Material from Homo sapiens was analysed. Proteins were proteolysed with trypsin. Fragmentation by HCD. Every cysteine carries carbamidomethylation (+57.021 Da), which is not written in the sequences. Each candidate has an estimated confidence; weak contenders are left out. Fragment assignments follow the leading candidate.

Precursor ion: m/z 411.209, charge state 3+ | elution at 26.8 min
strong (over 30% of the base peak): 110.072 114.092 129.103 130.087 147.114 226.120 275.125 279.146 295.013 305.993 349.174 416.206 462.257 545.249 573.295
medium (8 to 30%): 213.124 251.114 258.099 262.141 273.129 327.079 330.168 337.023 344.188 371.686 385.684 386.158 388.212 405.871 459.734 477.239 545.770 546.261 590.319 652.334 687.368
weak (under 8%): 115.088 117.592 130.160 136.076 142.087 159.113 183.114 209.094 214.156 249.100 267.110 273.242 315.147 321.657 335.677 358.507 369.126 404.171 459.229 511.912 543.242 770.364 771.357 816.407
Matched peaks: 110.07 imm H, 114.09 a_1, 129.10 y_1-H2O, 130.09 y_1-NH3, 142.09 b_1, 147.11 y_1, 226.12 internal PQ, 249.10 internal HE-H2O, 262.14 y_2, 267.11 internal HE, 273.13 b_4++, 275.13 internal HH, 279.15 b_2, 321.66 b_5++, 335.68 y_6-NH3++, 344.19 y_6++, 349.17 y_3, 385.68 b_6++, 386.16 internal HHE-H2O, 388.21 a_3, 404.17 internal HHE, 416.21 b_3, 462.26 y_4, 477.24 y_8++, 545.25 b_4, 545.77 y_9++, 573.30 y_5-NH3, 590.32 y_5, 687.37 y_6, 770.36 b_6, 816.41 y_7
Candidate: [Acetyl]-VHHEPQLSDK, probability 0.99
Modified residues: acetylation on the N-terminus
Formula: C53H82N16O18
Calculated monoisotopic mass: 1230.5993 Da
Intensity explained: 66%
Cleavages seen: 9 of 9
Source protein: Calumenin (CALU, O43852)
Location: 28-37
Species: Homo sapiens
Precursor neutral mass: 1230.605 Da